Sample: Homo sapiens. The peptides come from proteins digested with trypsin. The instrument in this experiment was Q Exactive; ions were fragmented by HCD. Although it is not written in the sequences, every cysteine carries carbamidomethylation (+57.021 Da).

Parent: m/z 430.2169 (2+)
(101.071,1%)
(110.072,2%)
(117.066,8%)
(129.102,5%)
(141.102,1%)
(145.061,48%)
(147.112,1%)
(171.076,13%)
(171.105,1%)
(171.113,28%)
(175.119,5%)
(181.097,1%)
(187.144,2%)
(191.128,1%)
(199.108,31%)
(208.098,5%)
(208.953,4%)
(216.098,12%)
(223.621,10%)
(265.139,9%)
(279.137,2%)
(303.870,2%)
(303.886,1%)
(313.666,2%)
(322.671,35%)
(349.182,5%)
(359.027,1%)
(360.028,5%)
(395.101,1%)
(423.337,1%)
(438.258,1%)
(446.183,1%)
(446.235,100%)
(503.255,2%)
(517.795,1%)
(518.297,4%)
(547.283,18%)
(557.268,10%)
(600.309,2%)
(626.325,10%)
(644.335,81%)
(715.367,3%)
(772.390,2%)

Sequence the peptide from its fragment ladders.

The precursor at m/z 430.2169, charge 2+, has a neutral mass of 858.419 Da.

y series (read from the C-terminus; start 19.018, water plus a proton):
y1 175.119: +156.101 = R
y3 349.182: +174.063 = maybe S + S
y4 446.235: +97.053 = P
y5 547.283: +101.048 = T
y6 644.335: +97.052 = P
y7 715.367: +71.032 = A
y8 772.390: +57.023 = G
What remains between the final y ion and the whole peptide (MH+)? 87.04 = S

Start at 1.007 (a proton) and follow the b series from the N-terminus:
b2 145.061: +144.054 = perhaps G + S (order unknown)
b3 216.098: +71.037 = A

Reading, N- to C-terminus: SGAPTP[gap 174.063]R (unresolved stretches are given as masses).

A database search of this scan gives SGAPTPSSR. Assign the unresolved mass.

- SS: calculated 174.064, observed 174.063
The whole peptide comes to 858.420 Da, against 858.419 measured.

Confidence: very high, 99%
What each peak is: 175.119 = y1, 349.182 = y3, 446.235 = y4, 223.621 = y4(2+), 547.283 = y5, 644.335 = y6, 322.671 = y6(2+), 715.367 = y7, 772.390 = y8, 145.061 = b2, 216.098 = b3, 265.139 = y5-H2O(2+), 626.325 = y6-H2O, 313.666 = y6-H2O(2+), 117.066 = a2, 171.113 = int. PT-CO, 181.097 = int. PT-H2O, 199.108 = int. PT